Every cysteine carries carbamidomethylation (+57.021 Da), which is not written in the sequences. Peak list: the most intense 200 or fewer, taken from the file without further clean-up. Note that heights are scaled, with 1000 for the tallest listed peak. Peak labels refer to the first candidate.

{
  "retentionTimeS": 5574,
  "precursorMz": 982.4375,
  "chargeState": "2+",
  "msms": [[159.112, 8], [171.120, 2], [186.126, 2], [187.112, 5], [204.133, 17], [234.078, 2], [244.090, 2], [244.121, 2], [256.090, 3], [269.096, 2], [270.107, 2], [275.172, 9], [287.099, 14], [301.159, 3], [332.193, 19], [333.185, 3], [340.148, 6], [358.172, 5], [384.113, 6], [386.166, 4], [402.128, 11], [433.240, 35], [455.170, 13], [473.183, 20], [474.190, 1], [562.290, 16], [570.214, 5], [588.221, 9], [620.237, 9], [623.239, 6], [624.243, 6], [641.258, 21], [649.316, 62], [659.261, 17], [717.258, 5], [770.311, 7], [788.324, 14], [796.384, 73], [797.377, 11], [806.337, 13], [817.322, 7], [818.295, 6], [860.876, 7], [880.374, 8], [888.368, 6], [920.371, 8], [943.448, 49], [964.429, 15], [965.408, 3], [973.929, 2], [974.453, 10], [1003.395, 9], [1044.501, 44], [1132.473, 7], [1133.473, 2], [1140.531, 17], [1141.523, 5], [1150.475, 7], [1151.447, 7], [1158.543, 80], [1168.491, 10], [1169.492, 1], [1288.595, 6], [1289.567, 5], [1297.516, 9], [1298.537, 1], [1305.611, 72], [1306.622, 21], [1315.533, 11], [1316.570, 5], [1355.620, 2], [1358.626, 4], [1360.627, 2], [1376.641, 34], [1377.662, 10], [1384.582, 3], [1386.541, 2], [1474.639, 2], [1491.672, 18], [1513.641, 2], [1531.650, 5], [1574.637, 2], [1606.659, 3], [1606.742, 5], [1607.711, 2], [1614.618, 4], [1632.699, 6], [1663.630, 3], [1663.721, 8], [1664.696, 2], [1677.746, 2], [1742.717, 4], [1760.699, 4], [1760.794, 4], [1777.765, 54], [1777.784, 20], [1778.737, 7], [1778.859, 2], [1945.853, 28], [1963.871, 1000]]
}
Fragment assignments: 204.133 (y2 +GK); 275.172 (y3 +A); 332.193 (y4 +G); 433.240 (y5 +T); 562.290 (y6 +E); 649.316 (y7 +S); 796.384 (y8 +F); 943.448 (y9 +F); 1044.501 (y10 +T); 1158.543 (y11 +N); 1305.611 (y12 +F); 1376.641 (y13 +A); 1491.672 (y14 +D); 1663.721 (y16 +GD); 860.876 (y17 2+ +G); 1777.765 (y18 +G); 358.172 (b5); 588.221 (b7 +DD); 659.261 (b8 +A); 806.337 (b9 +F); 920.371 (b10 +N); 1168.491 (b12 +TF); 1140.531 (y11-H2O); 1288.595 (y12-NH3); 1358.626 (y13-H2O); 1474.639 (y14-NH3); 880.374 (y18-H2O 2+); 570.214 (b7-H2O); 641.258 (b8-H2O); 788.324 (b9-H2O); 1150.475 (b12-H2O); 1298.537 (b13-NH3); 1384.582 (b14-H2O); 1742.717 (b18-H2O); 159.112 (a2); 973.929 (precursor-NH3 2+); 1963.871 (precursor); 287.099 (internal GGGD); 1169.492 (b12 isotope); 1306.622 (y12 isotope)
Best candidate: SVGGGDDAFNTFFSETGAGK
Confidence in the match: high, 99%
Modifications: none | Formula: C85H122N22O32 | Precursor mass error: +0.5 ppm | Intensity explained: 83% | Bond coverage: 17 of 19 | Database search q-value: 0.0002 | Stretches of unproven order: S1-V2, G19-K20

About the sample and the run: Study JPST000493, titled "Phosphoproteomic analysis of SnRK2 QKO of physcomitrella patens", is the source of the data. Recorded for this sample: organism: Physcomitrella patens. Protein cleavage by trypsin. Note that the instrument was TripleTOF 5600.